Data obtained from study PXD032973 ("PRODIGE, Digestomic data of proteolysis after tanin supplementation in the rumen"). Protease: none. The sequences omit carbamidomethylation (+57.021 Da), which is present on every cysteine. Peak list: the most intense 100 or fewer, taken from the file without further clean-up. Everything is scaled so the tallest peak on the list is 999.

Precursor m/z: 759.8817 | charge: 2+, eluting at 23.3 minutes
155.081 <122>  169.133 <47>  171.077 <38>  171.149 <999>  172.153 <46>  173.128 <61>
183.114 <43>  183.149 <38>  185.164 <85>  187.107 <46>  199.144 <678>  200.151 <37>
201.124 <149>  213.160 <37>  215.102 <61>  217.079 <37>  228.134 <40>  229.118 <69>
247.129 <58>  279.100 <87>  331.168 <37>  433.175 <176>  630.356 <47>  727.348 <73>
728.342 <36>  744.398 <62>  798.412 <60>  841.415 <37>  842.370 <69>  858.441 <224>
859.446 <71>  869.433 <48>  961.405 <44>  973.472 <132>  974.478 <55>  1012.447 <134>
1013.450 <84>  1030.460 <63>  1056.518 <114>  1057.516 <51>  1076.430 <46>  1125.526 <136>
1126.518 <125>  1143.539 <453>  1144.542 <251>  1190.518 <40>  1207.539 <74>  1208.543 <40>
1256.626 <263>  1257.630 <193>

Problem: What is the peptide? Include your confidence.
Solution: VVLSM(+15.99)DNNRNLDL (confidence 99%)

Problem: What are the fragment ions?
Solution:
247.13	y2
630.36	y5
744.40	y6
858.44	y7
973.47	y8
1207.54	y10
199.14	b2
229.12	y2-H2O
841.42	y7-NH3
1143.54	y10-CH4SO
1190.52	y10-NH3
1256.63	y11-CH4SO
171.15	a2
173.13	LS-CO internal
183.11	LS-H2O internal
185.16	VL-CO internal
201.12	LS internal
213.16	VL internal
228.13	NL internal
172.15	a2+i
859.45	y7+i
974.48	y8+i
1144.54	y10-CH4SO+i
1208.54	y10+i
1257.63	y11-CH4SO+i

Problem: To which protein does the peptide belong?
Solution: Keratin, type II cytoskeletal 5 (KRT5, P13647, Homo sapiens), residues 323 to 335 (shared; other genes: 2).

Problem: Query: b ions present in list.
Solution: b2.

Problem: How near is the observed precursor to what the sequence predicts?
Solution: The m/z should be 759.8827 in theory, so the error is -1.3 ppm.

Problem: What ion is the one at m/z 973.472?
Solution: For m/z 973.472, the assignment is y8: the last 8 residues (DNNRNLDL), charge 1+.